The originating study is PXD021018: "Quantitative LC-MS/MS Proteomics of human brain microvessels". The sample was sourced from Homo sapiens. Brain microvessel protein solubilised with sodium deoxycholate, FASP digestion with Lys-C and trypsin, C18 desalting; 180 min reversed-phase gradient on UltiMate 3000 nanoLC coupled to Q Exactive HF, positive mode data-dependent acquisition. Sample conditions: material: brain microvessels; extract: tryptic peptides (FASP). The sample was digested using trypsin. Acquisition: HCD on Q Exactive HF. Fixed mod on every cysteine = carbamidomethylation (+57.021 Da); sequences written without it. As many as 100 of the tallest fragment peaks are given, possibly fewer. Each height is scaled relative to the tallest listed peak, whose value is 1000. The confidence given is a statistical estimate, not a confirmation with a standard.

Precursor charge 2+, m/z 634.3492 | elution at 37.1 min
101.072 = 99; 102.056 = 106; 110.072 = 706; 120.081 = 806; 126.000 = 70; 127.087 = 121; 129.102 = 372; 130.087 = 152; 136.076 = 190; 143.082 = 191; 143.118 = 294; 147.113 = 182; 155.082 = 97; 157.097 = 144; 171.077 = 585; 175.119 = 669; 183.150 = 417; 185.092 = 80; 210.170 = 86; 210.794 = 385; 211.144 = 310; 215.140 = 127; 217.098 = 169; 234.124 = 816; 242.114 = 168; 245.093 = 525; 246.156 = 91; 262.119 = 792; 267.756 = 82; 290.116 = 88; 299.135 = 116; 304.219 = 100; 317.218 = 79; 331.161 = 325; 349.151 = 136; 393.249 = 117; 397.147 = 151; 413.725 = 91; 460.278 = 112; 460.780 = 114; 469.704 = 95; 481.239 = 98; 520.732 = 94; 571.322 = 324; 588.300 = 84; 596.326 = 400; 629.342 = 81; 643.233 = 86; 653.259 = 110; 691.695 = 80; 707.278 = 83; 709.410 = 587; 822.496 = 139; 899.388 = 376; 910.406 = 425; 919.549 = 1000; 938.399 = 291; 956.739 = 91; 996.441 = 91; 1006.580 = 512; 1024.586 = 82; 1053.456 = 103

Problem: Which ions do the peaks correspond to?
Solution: 110.072 [immonium H], 120.081 [immonium F], 157.097 [internal-SP-28], 175.119 [y1], 183.150 [internal-PI-28], 185.092 [internal-SP], 211.144 [internal-PI], 234.124 [a2], 245.093 [b2-17], 246.156 [y2], 262.119 [b2], 349.151 [b3], 460.278 [y8^2], 460.780 [y8^2+i], 596.326 [y5], 709.410 [y6], 822.496 [y7], 919.549 [y8], 1006.580 [y9]

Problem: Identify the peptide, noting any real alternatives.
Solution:
* NFSPIINHVAR | 99%

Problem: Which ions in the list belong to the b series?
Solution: b2 and b3.

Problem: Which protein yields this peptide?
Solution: Copine-3 (CPNE3, O75131), residues 396 to 406.

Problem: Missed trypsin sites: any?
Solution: The peptide contains none.

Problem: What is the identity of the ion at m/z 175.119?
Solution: Identity of m/z 175.119: y1 - the last residue (R), charge 1+.